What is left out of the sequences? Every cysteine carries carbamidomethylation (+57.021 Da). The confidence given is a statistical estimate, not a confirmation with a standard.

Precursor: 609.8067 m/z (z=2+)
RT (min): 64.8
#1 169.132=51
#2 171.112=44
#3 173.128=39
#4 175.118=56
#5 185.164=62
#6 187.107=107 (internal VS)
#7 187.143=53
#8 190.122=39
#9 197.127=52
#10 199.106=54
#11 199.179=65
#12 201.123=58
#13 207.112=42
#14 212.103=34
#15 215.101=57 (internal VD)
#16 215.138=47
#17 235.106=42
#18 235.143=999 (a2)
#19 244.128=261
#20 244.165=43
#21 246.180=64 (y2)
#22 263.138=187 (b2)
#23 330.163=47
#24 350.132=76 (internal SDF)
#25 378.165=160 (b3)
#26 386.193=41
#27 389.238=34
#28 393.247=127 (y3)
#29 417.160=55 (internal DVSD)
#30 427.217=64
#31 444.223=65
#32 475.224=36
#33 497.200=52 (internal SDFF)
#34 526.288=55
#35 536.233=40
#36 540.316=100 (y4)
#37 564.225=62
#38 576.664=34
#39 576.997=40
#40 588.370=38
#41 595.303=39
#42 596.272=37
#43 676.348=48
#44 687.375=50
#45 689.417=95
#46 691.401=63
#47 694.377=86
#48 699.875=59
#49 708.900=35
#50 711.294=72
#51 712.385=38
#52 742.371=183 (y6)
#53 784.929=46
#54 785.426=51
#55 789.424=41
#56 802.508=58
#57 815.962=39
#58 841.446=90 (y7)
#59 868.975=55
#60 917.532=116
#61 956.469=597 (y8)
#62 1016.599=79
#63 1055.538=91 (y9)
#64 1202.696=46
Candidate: YVDVSDFFVK (high, 99%)
Elemental formula: C59H83N11O17; Calculated monoisotopic mass: 1217.5968 Da; Mass error: +1.6 ppm; Backbone bonds with an ion: 7 of 9; Stretches of unproven order: S5-D6, V9-K10

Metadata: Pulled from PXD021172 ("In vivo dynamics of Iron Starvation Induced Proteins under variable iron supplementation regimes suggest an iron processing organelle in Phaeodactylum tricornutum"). The specimen is from Phaeodactylum tricornutum. The peptides result from digestion with trypsin. Analysis was carried out on Q Exactive Plus.